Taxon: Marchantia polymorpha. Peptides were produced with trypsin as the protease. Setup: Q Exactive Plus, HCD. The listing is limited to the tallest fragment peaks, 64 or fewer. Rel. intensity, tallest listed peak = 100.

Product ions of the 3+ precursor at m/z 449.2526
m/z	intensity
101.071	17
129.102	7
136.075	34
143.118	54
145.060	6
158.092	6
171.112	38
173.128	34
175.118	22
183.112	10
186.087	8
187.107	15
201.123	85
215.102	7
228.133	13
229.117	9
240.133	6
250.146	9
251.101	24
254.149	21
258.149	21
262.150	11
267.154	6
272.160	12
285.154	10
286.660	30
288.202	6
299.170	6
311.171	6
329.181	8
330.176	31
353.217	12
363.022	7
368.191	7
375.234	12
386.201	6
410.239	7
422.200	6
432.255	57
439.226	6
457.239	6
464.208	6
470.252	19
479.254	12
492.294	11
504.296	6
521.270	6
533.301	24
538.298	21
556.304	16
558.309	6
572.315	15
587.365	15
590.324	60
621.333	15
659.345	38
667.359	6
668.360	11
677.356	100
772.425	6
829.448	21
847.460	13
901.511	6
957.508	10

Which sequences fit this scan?
VATVQGLSGTGSLR
Probability: 99%

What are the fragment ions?
y7 677.356 | TV internal 201.123 | y6 590.324 | y4 432.255 | a2 143.118 | b2 171.112 | y7-H2O 659.345 | TV-CO internal 173.128 | y7-H2O++ 330.176 | y6-H2O++ 286.660 | y5 533.301 | y1 175.118 | b3-H2O 254.149 | y9-H2O 829.448 | y5-H2O++ 258.149 | b6-H2O 538.298 | imm Q 101.071 | b6 556.304 | y6-H2O 572.315 | VQ internal 228.133 | y9 847.460 | b4-H2O 353.217 | y10-H2O++ 479.254 | y3 375.234 | b3 272.160 | y10-H2O 957.508 | TV-H2O internal 183.112 | VQG internal 285.154 | QG internal 186.087 | TVQ internal 329.181 | TVQG internal 386.201 | TVQ-H2O internal 311.171 | QGL internal 299.170 | y1-NH3 158.092 | SG internal 145.060 | y2 288.202 | y8-H2O 772.425 | y5++ 267.154

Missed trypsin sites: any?
Zero missed sites.

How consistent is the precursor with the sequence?
Calc. m/z 449.2527, error -0.1 ppm.